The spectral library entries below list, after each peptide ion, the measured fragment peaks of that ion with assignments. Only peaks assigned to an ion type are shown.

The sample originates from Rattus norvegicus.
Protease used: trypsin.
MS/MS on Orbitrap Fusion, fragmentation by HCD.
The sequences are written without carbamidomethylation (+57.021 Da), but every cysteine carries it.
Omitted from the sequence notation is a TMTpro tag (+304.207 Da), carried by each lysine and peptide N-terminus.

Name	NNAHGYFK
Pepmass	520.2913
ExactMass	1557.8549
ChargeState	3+
(120.081, 81) "immonium F"
(136.076, 73) "immonium Y"
(167.093, 37) "int(HG-CO)"
(181.108, 34) "int(AH-CO)"
(195.087, 170) "int(HG)"
(209.103, 38) "int(AH)"
(266.124, 27) "int(AHG)"
(291.181, 29) "y2-NH3²⁺"
(305.214, 201) "intact tag"
(358.151, 73) "int(HGY)"
(371.201, 281) "b4²⁺"
(399.712, 381) "b5²⁺"
(419.257, 284) "b1"
(451.320, 459) "y1"
(478.270, 36) "y5²⁺"
(478.771, 39) "y5²⁺ M+1"
(481.243, 81) "b6²⁺"
(505.305, 141) "a2"
(516.273, 27) "b2-NH3"
(533.300, 857) "b2"
(576.342, 410) "a3"
(598.388, 296) "y2"
(604.337, 999) "b3"
(713.400, 50) "a4"
(741.396, 29) "b4"
(761.451, 120) "y3"
(798.416, 49) "b5"
(818.473, 249) "y4"
(955.530, 29) "y5"
Estimated confidence: 99%

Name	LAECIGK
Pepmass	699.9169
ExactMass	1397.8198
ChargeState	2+
(305.214, 999) "intact tag"
(390.303, 501) "a1"
(418.298, 934) "b1"
(451.319, 866) "y1"
(489.335, 391) "b2"
(508.340, 723) "y2"
(618.376, 511) "b3"
(621.424, 232) "y3"
(750.411, 136) "a4"
(778.406, 531) "b4"
(781.454, 244) "y4"
(863.495, 143) "a5"
(891.490, 216) "b5"
(910.498, 214) "y5"
(948.511, 159) "b6"
(981.534, 365) "y6"
Estimated confidence: 99%

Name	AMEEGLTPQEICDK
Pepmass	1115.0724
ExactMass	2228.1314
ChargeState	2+
(226.118, 69) "int(PQ)"
(305.214, 431) "intact tag"
(348.256, 146) "a1"
(355.161, 146) "int(PQE)"
(376.251, 487) "b1"
(451.320, 999) "y1"
(468.245, 62) "int(PQEI)"
(479.296, 69) "a2"
(507.292, 178) "b2"
(548.336, 114) "y2-H2O"
(566.346, 167) "y2"
(608.339, 64) "a3"
(636.334, 319) "b3"
(726.377, 342) "y3"
(737.381, 50) "a4"
(743.302, 70) "int(PQEICD)"
(765.376, 295) "b4"
(822.398, 392) "b5"
(839.461, 202) "y4"
(907.487, 185) "a6"
(935.482, 373) "b6"
(968.503, 91) "y5"
(1008.535, 72) "a7"
(1018.521, 111) "b7-H2O"
(1036.529, 365) "b7"
(1106.563, 59) "precursor-NH3²⁺"
(1193.614, 557) "y7"
(1294.661, 88) "y8"
(1390.682, 68) "b10"
(1464.781, 65) "y10"
Estimated confidence: 99%

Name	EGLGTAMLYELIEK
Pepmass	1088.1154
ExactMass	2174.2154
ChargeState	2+
(136.076, 66) "immonium Y"
(293.113, 79) "int(YE)"
(305.214, 453) "intact tag"
(406.197, 63) "int(LYE)"
(406.262, 366) "a1"
(434.257, 482) "b1"
(451.320, 999) "y1"
(491.278, 325) "b2"
(562.351, 65) "y2-H2O"
(576.368, 217) "a3"
(580.362, 459) "y2"
(604.362, 324) "b3"
(661.384, 211) "b4"
(693.446, 227) "y3"
(734.436, 73) "a5"
(762.431, 216) "b5"
(805.474, 62) "a6"
(806.531, 157) "y4"
(815.457, 59) "b6-H2O"
(833.468, 444) "b6"
(935.572, 130) "y5"
(936.516, 84) "a7"
(964.508, 375) "b7"
(1077.593, 241) "b8"
(1098.635, 81) "y6"
(1240.657, 109) "b9"
(1369.702, 114) "b10"
(1370.702, 150) "b10 M+1"
Estimated confidence: 99%

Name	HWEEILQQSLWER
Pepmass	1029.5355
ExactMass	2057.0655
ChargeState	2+
(158.092, 114) "y1-NH3"
(159.092, 293) "immonium W"
(175.119, 801) "y1"
(242.150, 104) "int(LQ)"
(304.162, 111) "y2"
(305.215, 600) "intact tag"
(316.130, 100) "int(WE)"
(414.279, 681) "a1"
(442.273, 999) "b1"
(473.215, 97) "y3-NH3"
(490.241, 132) "y3"
(600.358, 160) "a2"
(603.326, 95) "y4"
(628.352, 149) "b2"
(690.358, 109) "y5"
(757.396, 191) "b3"
(818.416, 180) "y6"
(858.442, 80) "a4"
(886.438, 450) "b4"
(946.473, 214) "y7"
(971.526, 84) "a5"
(999.524, 193) "b5"
(1059.558, 287) "y8"
(1112.607, 153) "b6"
(1172.642, 287) "y9"
(1240.659, 73) "b7"
(1301.683, 216) "y10"
(1430.727, 304) "y11"
(1616.807, 407) "y12"
Estimated confidence: 99%

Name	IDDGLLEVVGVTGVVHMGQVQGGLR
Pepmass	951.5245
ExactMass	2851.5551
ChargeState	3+
(175.119, 162) "y1"
(201.123, 92) "int(VT)"
(237.134, 73) "int(VH)"
(243.134, 244) "int(LE)"
(258.145, 101) "int(GVT)"
(269.107, 76) "int(HM)"
(305.214, 187) "intact tag"
(357.213, 59) "int(VGVT)"
(402.245, 63) "y4"
(418.298, 155) "b1"
(530.304, 72) "y5"
(533.325, 89) "b2"
(541.780, 131) "y10²⁺"
(648.352, 131) "b3"
(705.373, 360) "b4"
(790.463, 130) "a5"
(814.452, 364) "y8"
(818.457, 999) "b5"
(931.540, 258) "b6"
(945.492, 383) "y9"
(1060.583, 557) "b7"
(1082.551, 402) "y10"
(1159.652, 158) "b8"
(1181.619, 196) "y11"
(1182.621, 201) "y11 M+1"
(1258.719, 67) "b9"
(1337.709, 133) "y13"
(1438.754, 235) "y14"
(1594.846, 171) "y16"
(1595.848, 212) "y16 M+1"
(1693.914, 66) "y17"
Estimated confidence: 99%